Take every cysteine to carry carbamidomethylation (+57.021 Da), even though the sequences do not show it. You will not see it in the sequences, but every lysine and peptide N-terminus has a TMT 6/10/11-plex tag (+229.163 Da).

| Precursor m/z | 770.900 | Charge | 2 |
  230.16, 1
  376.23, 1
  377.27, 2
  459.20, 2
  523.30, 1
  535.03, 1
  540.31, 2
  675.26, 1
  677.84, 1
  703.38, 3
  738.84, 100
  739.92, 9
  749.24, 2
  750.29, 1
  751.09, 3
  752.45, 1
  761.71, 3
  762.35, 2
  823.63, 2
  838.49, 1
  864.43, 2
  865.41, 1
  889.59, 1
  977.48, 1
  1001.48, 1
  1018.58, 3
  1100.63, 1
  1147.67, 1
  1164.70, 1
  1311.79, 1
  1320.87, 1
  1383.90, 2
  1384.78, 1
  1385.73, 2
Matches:
* FYYWEM[Oxidation]K, highly likely
Chemical formula: C70[13C]8H107N11[15N]2O17S; Theoretical neutral mass: 1539.7838 Da; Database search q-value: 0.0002; Protein's organism: Paratrimastix pyriformis; Neutral mass: 1539.785 Da
Assignments: 377.27 is b1 +F | 540.31 is b2 +Y | 703.38 is b3 +Y | 1018.58 is b5 +WE

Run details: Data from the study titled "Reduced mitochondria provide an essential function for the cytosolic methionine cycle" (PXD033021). The sample was taken from Paratrimastix pyriformis. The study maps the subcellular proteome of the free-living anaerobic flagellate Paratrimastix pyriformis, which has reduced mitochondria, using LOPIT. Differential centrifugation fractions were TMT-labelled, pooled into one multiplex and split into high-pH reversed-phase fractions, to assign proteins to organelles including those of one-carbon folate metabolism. Digestion was done with trypsin. Setup: Orbitrap Fusion, CID. Expect fragment mass errors of up to 0.5 m/z.